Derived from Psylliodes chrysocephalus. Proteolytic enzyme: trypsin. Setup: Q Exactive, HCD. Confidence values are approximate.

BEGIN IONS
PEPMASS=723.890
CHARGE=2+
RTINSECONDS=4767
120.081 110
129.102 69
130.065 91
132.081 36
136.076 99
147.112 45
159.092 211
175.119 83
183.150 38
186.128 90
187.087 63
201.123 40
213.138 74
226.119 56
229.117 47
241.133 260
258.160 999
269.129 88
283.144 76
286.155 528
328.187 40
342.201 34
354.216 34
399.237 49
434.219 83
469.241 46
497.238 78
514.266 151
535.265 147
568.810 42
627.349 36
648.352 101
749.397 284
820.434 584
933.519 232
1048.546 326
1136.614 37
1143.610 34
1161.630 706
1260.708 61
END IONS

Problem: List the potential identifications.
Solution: WVLDIATLTGAMR
Confidence in the match: very high, 99%

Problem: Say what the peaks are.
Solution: 175.119 -> y(1), 434.219 -> y(4), 535.265 -> y(5), 648.352 -> y(6), 749.397 -> y(7), 820.434 -> y(8), 933.519 -> y(9), 1048.546 -> y(10), 1161.630 -> y(11), 1260.708 -> y(12), 286.155 -> b(2), 399.237 -> b(3), 514.266 -> b(4), 627.349 -> b(5), 1143.610 -> y(11)-H2O, 258.160 -> a(2), 201.123 -> int LD-CO, 229.117 -> int LD, 328.187 -> int VLD, 342.201 -> int LDI, 159.092 -> imm. W

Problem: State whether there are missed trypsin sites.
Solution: No missed sites.

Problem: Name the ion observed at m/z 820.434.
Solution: The peak at m/z 820.434 comes from y(8), that is, the last 8 residues (ATLTGAMR), charge 1+.